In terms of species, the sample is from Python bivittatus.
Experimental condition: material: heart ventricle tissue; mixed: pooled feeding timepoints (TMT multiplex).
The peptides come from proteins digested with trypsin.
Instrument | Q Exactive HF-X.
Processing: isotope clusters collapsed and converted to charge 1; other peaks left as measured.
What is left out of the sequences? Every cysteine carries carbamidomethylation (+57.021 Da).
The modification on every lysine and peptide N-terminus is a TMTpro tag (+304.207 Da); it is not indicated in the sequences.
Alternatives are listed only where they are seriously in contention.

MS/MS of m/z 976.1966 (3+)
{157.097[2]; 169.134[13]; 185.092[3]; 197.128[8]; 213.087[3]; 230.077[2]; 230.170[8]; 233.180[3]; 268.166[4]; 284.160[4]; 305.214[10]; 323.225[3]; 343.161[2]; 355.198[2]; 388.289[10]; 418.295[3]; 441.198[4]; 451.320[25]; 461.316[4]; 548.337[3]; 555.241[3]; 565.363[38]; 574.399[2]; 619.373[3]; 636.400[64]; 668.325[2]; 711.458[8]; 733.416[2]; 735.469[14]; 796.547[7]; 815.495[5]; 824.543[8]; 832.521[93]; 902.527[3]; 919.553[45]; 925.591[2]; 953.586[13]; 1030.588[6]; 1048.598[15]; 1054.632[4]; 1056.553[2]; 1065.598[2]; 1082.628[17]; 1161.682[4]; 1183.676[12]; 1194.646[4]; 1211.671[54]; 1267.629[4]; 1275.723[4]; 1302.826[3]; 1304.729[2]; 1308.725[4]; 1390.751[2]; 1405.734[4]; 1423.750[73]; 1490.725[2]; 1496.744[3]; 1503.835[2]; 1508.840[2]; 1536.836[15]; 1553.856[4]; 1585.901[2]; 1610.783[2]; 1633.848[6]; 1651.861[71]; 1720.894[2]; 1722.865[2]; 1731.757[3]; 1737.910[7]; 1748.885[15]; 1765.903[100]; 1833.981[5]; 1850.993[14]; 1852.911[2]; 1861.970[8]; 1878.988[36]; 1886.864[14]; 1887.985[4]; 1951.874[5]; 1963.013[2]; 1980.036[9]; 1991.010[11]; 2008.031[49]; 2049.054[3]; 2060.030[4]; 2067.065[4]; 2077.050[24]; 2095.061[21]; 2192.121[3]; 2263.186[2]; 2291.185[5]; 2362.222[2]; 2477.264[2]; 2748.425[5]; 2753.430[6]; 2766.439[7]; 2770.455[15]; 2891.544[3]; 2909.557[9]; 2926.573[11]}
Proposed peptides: {"RLHIEEEPDLDNLESPVANK": "99%"}
Mods: only the fixed ones
Theoretical neutral mass: 2925.5693 Da
Share of listed intensity explained: 88%
Cleavages seen: 19 of 19
From protein: Sorbin and SH3 domain-containing protein 2 isoform X1 (SORBS2, A0A9F5MUI1)
Organism: Python bivittatus
Order not fixed by the main ion series: none
Assignments:
157.097 int. SP-CO
169.134 int. PV-CO
185.092 int. SP
197.128 int. PV
213.087 int. PD
230.077 int. DN
268.166 int. PVA
284.160 int. SPV
305.214 whole tag
343.161 int. LDN
355.198 int. SPVA
441.198 int. PDLD
451.320 y1
461.316 b1
548.337 y2-NH3
555.241 int. PDLDN
565.363 y2
574.399 b2
619.373 y3-NH3
636.400 y3
668.325 int. PDLDNL
711.458 b3
735.469 y4
796.547 a4
815.495 y5-NH3
824.543 b4
832.521 y5
902.527 y6-NH3
919.553 y6
925.591 a5
953.586 b5
1030.588 y7-H2O
1048.598 y7
1054.632 a6
1065.598 b6-NH3
1082.628 b6
1161.682 y8
1183.676 a7
1194.646 b7-NH3
1211.671 b7
1275.723 y9
1308.725 b8
1390.751 y10
1405.734 b9-H2O
1423.750 b9
1503.835 y11
1508.840 a10
1536.836 b10
1633.848 b11-H2O
1651.861 b11
1737.910 a12
1748.885 b12-NH3
1765.903 b12
1850.993 a13
1861.970 b13-NH3
1878.988 b13
1980.036 a14
1991.010 b14-NH3
2008.031 b14
2067.065 a15
2077.050 b15-H2O
2095.061 b15
2192.121 b16
2263.186 a17
2291.185 b17
2362.222 b18
2926.573 prec